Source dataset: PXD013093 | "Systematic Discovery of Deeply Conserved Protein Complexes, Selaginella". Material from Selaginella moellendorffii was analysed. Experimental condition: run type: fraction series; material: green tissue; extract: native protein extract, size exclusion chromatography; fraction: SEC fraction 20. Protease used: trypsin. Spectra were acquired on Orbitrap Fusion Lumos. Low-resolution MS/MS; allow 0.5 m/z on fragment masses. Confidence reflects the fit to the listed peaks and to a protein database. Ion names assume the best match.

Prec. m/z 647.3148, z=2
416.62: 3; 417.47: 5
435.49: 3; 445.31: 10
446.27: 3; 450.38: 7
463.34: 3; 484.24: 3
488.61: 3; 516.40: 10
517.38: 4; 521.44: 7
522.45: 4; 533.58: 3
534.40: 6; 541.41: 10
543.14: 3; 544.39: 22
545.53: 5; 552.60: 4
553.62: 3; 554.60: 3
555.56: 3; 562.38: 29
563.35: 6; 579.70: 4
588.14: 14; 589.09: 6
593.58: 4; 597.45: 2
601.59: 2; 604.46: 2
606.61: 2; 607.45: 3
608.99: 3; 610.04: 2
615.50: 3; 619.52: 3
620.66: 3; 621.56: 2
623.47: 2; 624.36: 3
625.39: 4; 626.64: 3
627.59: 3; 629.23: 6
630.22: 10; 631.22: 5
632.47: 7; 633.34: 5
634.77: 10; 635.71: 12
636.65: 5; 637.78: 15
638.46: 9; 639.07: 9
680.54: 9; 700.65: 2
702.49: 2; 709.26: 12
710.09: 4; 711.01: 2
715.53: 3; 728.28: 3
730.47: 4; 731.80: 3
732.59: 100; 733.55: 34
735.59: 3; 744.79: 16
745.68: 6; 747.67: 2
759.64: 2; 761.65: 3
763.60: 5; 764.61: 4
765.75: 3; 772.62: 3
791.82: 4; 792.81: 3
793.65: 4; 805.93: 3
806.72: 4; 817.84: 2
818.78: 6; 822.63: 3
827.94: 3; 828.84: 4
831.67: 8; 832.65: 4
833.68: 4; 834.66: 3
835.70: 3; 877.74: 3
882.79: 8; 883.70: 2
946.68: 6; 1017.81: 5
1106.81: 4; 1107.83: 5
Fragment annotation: y3 417.47, y5 635.71, y6 732.59, y7 831.67, y8 946.68, b4 463.34, b5 562.38, b4-H2O 445.31, b5-H2O 544.39, precursor-H2O++ 638.46, b4-H2O iso1 446.27, b5-H2O iso1 545.53, b5 iso1 563.35, y5 iso1 636.65, y6 iso1 733.55, y7 iso1 832.65
Candidates, best first:
1. EFADVPFANQR 0.99
Calculated monoisotopic mass: 1292.6149 Da | Precursor error: +0.1 ppm | Bonds covered: 5 of 10 | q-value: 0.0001 | Precursor neutral mass: 1292.615 Da | Order taken from the database: E1-A3, F7-A8, N9-R11